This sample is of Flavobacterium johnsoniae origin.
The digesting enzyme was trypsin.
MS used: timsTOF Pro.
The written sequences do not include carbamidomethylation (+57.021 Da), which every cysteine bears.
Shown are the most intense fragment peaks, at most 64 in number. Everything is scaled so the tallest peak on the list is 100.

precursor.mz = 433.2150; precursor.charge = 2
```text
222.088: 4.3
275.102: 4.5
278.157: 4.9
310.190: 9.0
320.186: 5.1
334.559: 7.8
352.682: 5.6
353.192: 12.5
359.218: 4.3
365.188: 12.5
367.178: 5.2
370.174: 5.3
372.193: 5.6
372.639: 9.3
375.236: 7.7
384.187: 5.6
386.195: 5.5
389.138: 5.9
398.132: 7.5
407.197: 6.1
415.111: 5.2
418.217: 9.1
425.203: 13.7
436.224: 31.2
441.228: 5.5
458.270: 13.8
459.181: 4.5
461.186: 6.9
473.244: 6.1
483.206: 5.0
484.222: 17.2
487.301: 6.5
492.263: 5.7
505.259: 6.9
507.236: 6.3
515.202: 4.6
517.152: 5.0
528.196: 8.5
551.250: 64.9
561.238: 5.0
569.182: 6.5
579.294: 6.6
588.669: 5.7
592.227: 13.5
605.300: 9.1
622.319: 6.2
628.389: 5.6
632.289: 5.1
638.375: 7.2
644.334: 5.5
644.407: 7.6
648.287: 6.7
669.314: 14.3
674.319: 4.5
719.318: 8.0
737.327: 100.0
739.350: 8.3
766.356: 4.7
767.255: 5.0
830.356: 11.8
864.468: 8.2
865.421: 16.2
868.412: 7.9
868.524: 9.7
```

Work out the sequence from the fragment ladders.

The precursor is at m/z 433.2150, its charge is 2+, and its neutral mass is 864.415 Da.

Series: y; read from: C-terminus; start: water plus a proton (19.018):
y2 278.157: +259.139 = possibly K + M
y3 365.188: +87.031 = S
y4 436.224: +71.036 = A
y5 551.250: +115.026 = D
y6 737.327: +186.077 = W
From the final y ion to the whole peptide (MH+): 128.10 = K

Sequence with mass gaps: KWDAS[gap 259.139].

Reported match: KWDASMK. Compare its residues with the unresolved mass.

- MK: calculated 259.135, observed 259.139
Peptide mass: 864.416 Da (calculated).

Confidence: 99%
Ions assigned: 278.157 y2 | 365.188 y3 | 418.217 y4-H2O | 436.224 y4 | 484.222 b4-NH3 | 551.250 y5 | 719.318 b6 | 737.327 y6 | 865.421 parent